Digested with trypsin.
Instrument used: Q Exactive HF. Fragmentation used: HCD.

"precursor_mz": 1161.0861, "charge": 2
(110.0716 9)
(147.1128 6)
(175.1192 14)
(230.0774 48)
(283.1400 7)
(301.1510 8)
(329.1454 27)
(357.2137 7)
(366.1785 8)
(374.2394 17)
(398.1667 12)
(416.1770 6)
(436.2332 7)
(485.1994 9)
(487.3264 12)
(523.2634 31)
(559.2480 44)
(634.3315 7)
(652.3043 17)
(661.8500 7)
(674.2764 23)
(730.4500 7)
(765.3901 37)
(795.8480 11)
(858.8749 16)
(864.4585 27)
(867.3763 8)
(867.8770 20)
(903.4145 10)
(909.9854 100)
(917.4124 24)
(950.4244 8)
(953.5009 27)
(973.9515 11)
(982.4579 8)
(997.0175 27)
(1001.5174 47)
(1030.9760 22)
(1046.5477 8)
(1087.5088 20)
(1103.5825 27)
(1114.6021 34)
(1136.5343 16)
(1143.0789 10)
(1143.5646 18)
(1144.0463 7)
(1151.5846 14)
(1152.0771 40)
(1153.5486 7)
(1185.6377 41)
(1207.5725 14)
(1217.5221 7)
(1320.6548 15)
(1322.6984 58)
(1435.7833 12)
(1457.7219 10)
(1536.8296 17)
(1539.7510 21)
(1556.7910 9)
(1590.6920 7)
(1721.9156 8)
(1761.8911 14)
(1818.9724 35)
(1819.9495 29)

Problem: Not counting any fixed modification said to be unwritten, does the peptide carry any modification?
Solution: No, none.

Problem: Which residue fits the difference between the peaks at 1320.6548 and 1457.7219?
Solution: Taking the difference yields 137.0671, in agreement with histidine (H), residue mass 137.0589.

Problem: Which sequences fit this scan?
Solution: DNVSSPGGATIHALHVLESGGFR (near certain, 99%)

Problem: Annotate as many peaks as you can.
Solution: immonium H 110.0716, y1 175.1192, b2 230.0774, int(PGGA) 283.1400, a3 301.1510, b3 329.1454, b4-H2O 398.1667, b4 416.1770, y4 436.2332, b5-H2O 485.1994, y5 523.2634, y6 652.3043, y12^2 661.8500, y7 765.3901, y8 864.4585, y18^2 909.9854, y19^2 953.5009, b11-NH3 982.4579, y20^2 997.0175, y9 1001.5174, y21^2 1046.5477, y22^2 1103.5825, y10 1114.6021, b12 1136.5343, parent-H2O^2 1152.0771, y11 1185.6377, b13 1207.5725, b14 1320.6548, y12 1322.6984, y13 1435.7833, b15 1457.7219, y14 1536.8296, b16-NH3 1539.7510, b16 1556.7910, y17 1721.9156, y18 1818.9724

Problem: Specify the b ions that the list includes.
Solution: b2, b3, b4, b12, b13, b14, b15 and b16.

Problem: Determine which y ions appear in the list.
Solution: y1, y4, y5, y6, y7, y8, y9, y10, y11, y12, y13, y14, y17, y18, y19, y20, y21 and y22.

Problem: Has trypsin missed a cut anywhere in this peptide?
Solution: There are none.